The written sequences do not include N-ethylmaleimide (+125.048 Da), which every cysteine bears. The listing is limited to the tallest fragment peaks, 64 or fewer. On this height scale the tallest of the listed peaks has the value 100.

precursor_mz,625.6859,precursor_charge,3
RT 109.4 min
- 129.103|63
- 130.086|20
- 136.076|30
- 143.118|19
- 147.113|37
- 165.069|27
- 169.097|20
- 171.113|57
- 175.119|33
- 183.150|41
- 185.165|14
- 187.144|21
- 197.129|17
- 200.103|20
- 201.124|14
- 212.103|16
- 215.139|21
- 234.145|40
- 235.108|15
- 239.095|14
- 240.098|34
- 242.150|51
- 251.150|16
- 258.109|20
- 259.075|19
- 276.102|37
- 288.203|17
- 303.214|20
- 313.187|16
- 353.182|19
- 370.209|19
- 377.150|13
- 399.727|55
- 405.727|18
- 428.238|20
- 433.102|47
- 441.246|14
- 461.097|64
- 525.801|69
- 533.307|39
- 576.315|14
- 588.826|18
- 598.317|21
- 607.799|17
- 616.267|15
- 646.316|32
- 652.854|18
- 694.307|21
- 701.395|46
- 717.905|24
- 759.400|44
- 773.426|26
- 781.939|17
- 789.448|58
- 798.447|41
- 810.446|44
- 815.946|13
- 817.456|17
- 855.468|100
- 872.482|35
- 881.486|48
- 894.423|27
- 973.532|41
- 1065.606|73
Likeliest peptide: LGAAQLQQPIGPPSVDRK
Estimated confidence: 99%
Other candidates: n/a
Formula: C82H139N25O25 | Precursor mass error: -0.8 ppm | Intensity explained: 49% | Backbone bonds with an ion: 11 of 17 | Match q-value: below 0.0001 | Protein match: Protein daughter of sevenless (dos, Q9VZZ9) | Observed mass: 1874.036 Da
Marked peaks: {"y1-H2O": 129.103, "y1-NH3": 130.086, "a2": 143.118, "y1": 147.113, "b2": 171.113, "internal AQ": 200.103, "b3": 242.150, "y2": 303.214, "b4": 313.187, "internal QLQ": 370.209, "y7++": 399.727, "y8++": 428.238, "b5": 441.246, "y10++": 533.307, "y11-NH3++": 588.826, "y12-NH3++": 652.854, "y6": 701.395, "y13++": 717.905, "y14-NH3++": 773.426, "y14++": 781.939, "y7": 798.447, "b8": 810.446, "y15++": 817.456, "y8": 855.468, "y17-H2O++": 872.482, "y17++": 881.486, "y10": 1065.606}
Likely co-fragmented peptide: M[Oxidation]QTLINDIER (2+), giving y1 175.119, b2 276.102, b3 377.150, y5 646.316, y6 759.400, y8 973.532

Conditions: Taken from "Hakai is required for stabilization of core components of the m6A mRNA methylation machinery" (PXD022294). The origin of the sample is Drosophila melanogaster. Conditions of this sample: strain: S2R+; material: cells; genotype: control knockdown (lacZ dsRNA). Digest: trypsin. Measured on Q Exactive Plus (HCD).